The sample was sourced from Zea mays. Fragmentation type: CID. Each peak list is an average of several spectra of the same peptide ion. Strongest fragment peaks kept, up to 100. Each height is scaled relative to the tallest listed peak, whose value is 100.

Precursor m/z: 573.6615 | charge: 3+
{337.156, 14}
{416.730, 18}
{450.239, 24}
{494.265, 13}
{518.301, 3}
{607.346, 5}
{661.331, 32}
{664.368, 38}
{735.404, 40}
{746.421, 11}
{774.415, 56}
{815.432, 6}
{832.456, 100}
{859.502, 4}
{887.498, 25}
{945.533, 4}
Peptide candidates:
1. AHQLPGGLLPAGITAFR, 0.99
PTMs: none
Molecular formula: C79H127N23O20
Calculated monoisotopic mass: 1717.9628 Da
Cleavages seen: 9 of 16
Residues the ladder does not order: A1-Q3, P5-G7, T14-R17
Annotated peaks:
494.265: y4
607.346: y5
664.368: y6
735.404: y7
832.456: y8
416.730: y8²⁺
945.533: y9
337.156: b3
450.239: b4
661.331: b7
774.415: b8
887.498: b9
815.432: y8-NH3
746.421: a8
859.502: a9